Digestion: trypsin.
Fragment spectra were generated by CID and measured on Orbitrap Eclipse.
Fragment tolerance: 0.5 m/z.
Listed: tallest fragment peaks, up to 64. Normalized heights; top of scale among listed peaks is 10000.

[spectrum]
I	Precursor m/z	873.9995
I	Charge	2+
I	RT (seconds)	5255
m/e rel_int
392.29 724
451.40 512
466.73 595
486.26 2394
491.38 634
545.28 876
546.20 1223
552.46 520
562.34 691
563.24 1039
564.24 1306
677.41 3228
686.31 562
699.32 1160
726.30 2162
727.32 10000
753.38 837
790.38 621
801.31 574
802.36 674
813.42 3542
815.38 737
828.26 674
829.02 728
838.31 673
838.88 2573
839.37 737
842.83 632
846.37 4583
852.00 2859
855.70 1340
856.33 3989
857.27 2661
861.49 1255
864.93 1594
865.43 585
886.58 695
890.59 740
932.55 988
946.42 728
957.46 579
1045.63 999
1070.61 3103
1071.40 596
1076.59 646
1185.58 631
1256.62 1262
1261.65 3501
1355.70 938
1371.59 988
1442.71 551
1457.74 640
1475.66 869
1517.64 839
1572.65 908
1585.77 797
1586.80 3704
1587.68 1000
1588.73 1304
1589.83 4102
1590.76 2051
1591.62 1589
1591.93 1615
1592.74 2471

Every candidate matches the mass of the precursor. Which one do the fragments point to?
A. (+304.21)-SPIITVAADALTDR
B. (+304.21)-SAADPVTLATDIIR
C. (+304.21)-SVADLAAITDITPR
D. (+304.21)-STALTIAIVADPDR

C fits best. Matched b and y ions: 5 for A, 6 for B, 19 for C and 8 for D.

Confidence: secure
Peak labels:
- b1, 392.29
- y4, 486.26
- b2, 491.38
- b3-NH3, 545.28
- b3, 562.34
- b4, 677.41
- b5, 790.38
- y7, 815.38
- b6, 861.49
- parent-H2O++, 864.93
- y8, 886.58
- b7, 932.55
- y9, 957.46
- b8, 1045.63
- y10, 1070.61
- y11, 1185.58
- y12, 1256.62
- b10, 1261.65
- y13, 1355.70
- b12-H2O, 1457.74
- b12, 1475.66